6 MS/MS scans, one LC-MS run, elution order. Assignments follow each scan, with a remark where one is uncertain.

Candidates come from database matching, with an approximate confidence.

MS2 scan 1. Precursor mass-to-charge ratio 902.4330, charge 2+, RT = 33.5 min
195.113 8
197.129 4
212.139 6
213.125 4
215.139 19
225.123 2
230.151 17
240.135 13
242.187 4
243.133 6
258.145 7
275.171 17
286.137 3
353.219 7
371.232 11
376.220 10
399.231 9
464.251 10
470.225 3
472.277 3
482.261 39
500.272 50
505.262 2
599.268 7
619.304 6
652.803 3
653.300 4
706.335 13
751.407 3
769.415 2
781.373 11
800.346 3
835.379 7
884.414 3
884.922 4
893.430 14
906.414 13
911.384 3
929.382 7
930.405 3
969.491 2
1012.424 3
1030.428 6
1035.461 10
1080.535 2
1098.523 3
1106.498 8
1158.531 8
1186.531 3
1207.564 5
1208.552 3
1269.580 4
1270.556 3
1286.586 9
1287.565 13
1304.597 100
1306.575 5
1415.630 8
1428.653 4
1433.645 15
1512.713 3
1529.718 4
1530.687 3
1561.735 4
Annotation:
- y2, 275.171
- y3, 376.220
- y4, 505.262
- y5, 619.304
- y6, 706.335
- y7, 835.379
- y8, 906.414
- y9, 1035.461
- y10, 1106.498
- y12, 1304.597
- y12++, 652.803
- y13, 1433.645
- y14, 1561.735
- y14++, 781.373
- b2, 243.133
- b3, 371.232
- b4, 500.272
- b7, 769.415
- b9, 969.491
- b10, 1098.523
- b13, 1428.653
- y2-NH3, 258.145
- y12-H2O, 1286.586
- y12-NH3, 1287.565
- y13-H2O, 1415.630
- b2-H2O, 225.123
- b3-H2O, 353.219
- b4-H2O, 482.261
- b7-H2O, 751.407
- b10-H2O, 1080.535
- a2, 215.139
- a4, 472.277
- prec-H2O++, 893.430
- internal-TK-H2O, 212.139
- internal-TK, 230.151
- internal-IK, 242.187
- internal-PTAEA, 470.225
- internal-PTAEAE, 599.268
- y12++ isotope, 653.300
Sequences that fit:
  EIKEPTAEAESNETKQ, probability 0.75

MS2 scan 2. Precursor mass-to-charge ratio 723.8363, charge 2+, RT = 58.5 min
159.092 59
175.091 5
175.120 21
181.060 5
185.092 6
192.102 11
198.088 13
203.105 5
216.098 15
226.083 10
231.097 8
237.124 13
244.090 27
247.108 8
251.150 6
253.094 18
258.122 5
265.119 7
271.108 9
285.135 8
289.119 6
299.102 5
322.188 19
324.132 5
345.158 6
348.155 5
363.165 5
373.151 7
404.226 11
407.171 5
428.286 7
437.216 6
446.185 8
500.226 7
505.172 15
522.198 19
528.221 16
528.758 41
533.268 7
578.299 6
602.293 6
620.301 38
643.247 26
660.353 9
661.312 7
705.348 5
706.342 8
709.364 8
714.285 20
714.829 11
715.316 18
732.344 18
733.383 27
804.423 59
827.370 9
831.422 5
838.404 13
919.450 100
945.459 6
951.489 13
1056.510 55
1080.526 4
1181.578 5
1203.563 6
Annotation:
- y1, 175.120
- y3, 404.226
- y4, 533.268
- y5, 620.301
- y6, 733.383
- y7, 804.423
- y8, 919.450
- y9, 1056.510
- y9++, 528.758
- y10++, 602.293
- b2, 244.090
- b4, 528.221
- b5, 643.247
- b6, 714.285
- b7, 827.370
- b2-H2O, 226.083
- b3-H2O, 373.151
- a2, 216.098
- a3, 363.165
- a4, 500.226
- prec-H2O++, 714.829
- prec-NH3++, 715.316
- internal-ET-CO, 203.105
- internal-ET, 231.097
- internal-HD, 253.094
- internal-FH, 285.135
- internal-HDA, 324.132
- internal-HDAI, 437.216
- internal-SETQ, 446.185
Sequences that fit:
  [Formyl]-NTFHDAISETQR, probability 0.65
  NT[Formyl]FHDAISETQR, probability 0.20
These differ only in where the modification sits.

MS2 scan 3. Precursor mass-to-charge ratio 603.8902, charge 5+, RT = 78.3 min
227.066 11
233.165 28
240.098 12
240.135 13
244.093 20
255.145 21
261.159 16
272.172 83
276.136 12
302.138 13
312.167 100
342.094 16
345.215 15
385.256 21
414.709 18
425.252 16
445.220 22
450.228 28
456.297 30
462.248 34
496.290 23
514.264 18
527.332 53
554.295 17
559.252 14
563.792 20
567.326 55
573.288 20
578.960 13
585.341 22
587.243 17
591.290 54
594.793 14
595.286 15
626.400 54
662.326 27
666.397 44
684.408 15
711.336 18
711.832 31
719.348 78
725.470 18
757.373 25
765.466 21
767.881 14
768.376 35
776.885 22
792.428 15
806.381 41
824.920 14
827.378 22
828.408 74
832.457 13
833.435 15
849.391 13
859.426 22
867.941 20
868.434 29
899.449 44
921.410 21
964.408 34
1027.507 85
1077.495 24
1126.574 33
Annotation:
- y2, 272.172
- y3, 462.248
- y4, 591.290
- y5, 662.326
- y6, 719.348
- y7, 806.381
- y8, 921.410
- b13++, 776.885
- b14++, 833.435
- y2-NH3, 255.145
- y3-NH3, 445.220
- b2-NH3, 240.135
- b12-H2O++, 711.336
- b12-NH3++, 711.832
- b13-H2O++, 767.881
- b13-NH3++, 768.376
- b14-NH3++, 824.920
- b15-H2O++, 867.941
- b15-NH3++, 868.434
Sequences that fit:
  QKAEVYSHVHMELISVDQDSGAEW[Trp->Kynurenin]PR, probability 0.40

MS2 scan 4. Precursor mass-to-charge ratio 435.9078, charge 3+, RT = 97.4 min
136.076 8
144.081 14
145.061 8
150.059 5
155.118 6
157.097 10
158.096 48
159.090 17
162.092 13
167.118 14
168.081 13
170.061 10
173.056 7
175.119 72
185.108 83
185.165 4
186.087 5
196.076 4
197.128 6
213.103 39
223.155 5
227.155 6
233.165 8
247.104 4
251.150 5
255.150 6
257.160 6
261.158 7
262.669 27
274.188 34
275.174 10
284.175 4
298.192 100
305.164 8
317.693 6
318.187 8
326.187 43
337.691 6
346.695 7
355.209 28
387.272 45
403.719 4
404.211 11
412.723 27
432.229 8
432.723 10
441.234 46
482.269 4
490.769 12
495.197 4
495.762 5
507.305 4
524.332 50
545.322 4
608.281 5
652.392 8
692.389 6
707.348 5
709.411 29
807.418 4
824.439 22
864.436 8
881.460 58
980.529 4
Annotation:
- y1, 175.119
- y2, 274.188
- y3, 387.272
- y4, 524.332
- y4++, 262.669
- y7, 824.439
- y7++, 412.723
- y8, 881.460
- y8++, 441.234
- y9, 980.529
- y9++, 490.769
- b2, 326.187
- y2-NH3, 257.160
- y4-NH3, 507.305
- y5-H2O++, 318.187
- y6-H2O, 692.389
- y6-H2O++, 346.695
- y7-NH3, 807.418
- y7-H2O++, 403.719
- y7-NH3++, 404.211
- y8-NH3, 864.436
- y8-H2O++, 432.229
- y8-NH3++, 432.723
- a2, 298.192
- internal-VG, 157.097
- internal-HI-CO, 223.155
- internal-HI, 251.150
- imm. W, 159.090
Sequences that fit:
  [Delta:H(2)C(2)]-LWVGNGEHIVR, probability 0.85

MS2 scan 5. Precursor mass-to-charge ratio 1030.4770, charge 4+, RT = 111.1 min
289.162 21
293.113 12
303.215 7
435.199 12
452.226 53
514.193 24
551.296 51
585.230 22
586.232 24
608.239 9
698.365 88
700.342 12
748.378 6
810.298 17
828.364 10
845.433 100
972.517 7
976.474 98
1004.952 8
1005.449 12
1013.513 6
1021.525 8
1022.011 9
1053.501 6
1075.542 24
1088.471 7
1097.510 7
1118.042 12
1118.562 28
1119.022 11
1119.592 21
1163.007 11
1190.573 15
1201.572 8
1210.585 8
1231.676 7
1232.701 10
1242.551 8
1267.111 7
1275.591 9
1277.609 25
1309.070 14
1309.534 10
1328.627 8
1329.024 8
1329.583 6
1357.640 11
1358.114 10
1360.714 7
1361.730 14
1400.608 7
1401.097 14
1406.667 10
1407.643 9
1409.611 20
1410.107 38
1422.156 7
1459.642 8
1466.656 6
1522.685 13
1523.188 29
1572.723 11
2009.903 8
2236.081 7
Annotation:
- y2, 289.162
- y3, 452.226
- y4, 551.296
- y5, 698.365
- y6, 845.433
- y7, 976.474
- y8, 1075.542
- y9, 1190.573
- y10, 1277.609
- b17++, 1053.501
- b18++, 1118.042
- b21++, 1275.591
- b25++, 1522.685
- y3-NH3, 435.199
- b20-NH3++, 1201.572
- internal-YE, 293.113
- internal-PSMYE, 608.239
- b25++ isotope, 1523.188
Sequences that fit:
  IIYGDSTADTFK[Carbamidomethyl]HHWYLEPSMYESDVMFFVYNR, probability 0.10
  IIYGDSTADTFKH[Carbamidomethyl]HWYLEPSMYESDVMFFVYNR, probability 0.10
  IIYGDSTADTFKHH[Carbamidomethyl]WYLEPSMYESDVMFFVYNR, probability 0.10
  [Carbamidomethyl]-IIYGDSTADTFKHHWYLEPSMYESDVMFFVYNR, probability 0.05
These differ only in where the modification sits.

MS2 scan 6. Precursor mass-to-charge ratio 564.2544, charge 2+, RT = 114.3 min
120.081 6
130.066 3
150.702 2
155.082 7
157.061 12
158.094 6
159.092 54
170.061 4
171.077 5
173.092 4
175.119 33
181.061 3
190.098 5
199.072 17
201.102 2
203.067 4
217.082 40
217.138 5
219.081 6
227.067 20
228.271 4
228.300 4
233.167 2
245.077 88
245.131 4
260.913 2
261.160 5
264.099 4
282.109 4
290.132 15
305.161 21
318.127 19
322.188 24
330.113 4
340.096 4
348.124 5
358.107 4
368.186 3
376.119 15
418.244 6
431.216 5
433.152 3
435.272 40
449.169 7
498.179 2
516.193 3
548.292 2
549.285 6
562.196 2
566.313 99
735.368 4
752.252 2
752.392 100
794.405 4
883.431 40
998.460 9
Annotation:
- y1, 175.119
- y2, 322.188
- y3, 435.272
- y4, 566.313
- y5, 752.392
- y6, 883.431
- y7, 998.460
- b2, 245.077
- b3, 376.119
- b4, 562.196
- y1-NH3, 158.094
- y2-NH3, 305.161
- y3-NH3, 418.244
- y4-NH3, 549.285
- y5-NH3, 735.368
- y5-NH3++, 368.186
- b2-H2O, 227.067
- b3-H2O, 358.107
- a2, 217.082
- a3, 348.124
- internal-MI-CO, 217.138
- internal-IF-CO, 233.167
- internal-MI, 245.131
- internal-IF, 261.160
- internal-MW-CO, 290.132
- internal-MW, 318.127
- internal-DMW, 433.152
- internal-MWM, 449.169
- imm. F, 120.081
- imm. W, 159.092
Sequences that fit:
  [Acetyl]-SDMWMIFR, probability 0.90

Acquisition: The sample is from Bombyx mori. Experimental condition: material: whole animal; time: egg, freshly laid (white); stage: egg. The peptides come from proteins digested with trypsin. Instrument: Orbitrap Exploris 480, HCD.